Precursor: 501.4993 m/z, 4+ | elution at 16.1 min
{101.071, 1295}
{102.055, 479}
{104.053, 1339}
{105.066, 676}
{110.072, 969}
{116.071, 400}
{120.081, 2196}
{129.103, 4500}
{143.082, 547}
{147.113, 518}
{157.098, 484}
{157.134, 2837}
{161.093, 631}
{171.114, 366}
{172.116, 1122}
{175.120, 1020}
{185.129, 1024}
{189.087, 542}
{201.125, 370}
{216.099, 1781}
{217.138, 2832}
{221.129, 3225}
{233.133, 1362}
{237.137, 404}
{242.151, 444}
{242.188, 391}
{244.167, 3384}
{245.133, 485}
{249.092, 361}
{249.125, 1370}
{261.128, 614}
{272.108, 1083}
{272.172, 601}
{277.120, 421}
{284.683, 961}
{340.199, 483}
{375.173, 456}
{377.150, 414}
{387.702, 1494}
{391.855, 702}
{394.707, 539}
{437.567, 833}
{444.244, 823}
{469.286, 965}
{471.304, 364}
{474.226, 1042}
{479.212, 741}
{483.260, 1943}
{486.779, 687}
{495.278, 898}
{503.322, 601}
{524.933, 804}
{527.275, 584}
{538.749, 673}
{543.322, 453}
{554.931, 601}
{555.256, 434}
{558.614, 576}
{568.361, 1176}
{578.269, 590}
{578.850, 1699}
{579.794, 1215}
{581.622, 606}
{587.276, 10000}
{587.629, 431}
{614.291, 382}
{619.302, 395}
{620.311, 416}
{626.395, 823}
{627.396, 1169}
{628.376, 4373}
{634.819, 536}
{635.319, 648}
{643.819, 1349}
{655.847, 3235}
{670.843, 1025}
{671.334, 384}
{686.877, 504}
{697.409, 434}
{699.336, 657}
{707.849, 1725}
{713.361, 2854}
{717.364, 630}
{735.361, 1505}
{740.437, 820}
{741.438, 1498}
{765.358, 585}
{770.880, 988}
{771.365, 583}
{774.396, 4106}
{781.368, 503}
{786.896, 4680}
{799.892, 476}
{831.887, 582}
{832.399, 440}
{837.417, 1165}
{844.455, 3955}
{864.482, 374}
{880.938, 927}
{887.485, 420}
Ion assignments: 101.07: imm. Q, 102.06: imm. E, 104.05: imm. M, 110.07: imm. H, 157.13: a2, 175.12: y1, 185.13: b2, 242.15: b3, 377.15: int(TM(ox)Q), 391.86: y10^3+, 474.23: y8^2+, 538.75: y9^2+, 554.93: y14^3+, 555.26: int(PEGDR), 578.27: y10-18^2+, 587.28: y10^2+, 619.30: y5, 634.82: y11-18^2+, 635.32: y11-18^2+ 13C, 643.82: y11^2+, 699.34: y12-17^2+, 707.85: y12^2+, 717.36: b7, 781.37: y13^2+, 799.89: y14-64^2+, 831.89: y14^2+
Ranking: {"ALGVTM(ox)QLPEGDRHGYSR": 0.90}
Mods: oxidation on M6
Formula: C84H135N27O28S
Calculated monoisotopic mass: 2001.9691 Da
Matched intensity: 26%
Cleavages seen: 11 of 17
Protein match: ATP-dependent zinc metalloprotease FtsH (ftsH, Q72CK5)
Protein positions: 443-460
Organism: Nitratidesulfovibrio vulgaris
Order not shown by the fragments: A1-L2, G11-R13, H14-S17

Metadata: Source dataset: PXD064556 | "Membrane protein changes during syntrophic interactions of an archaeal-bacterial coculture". Species listed for the study: Nitratidesulfovibrio vulgaris str. Hildenborough and Methanococcus maripaludis S2. The sample: material: whole cells; medium: CCMA medium, anaerobic, 37 °C; time: stationary phase. Digestion: trypsin. Acquisition details: instrument Orbitrap Exploris 480, fragmentation HCD.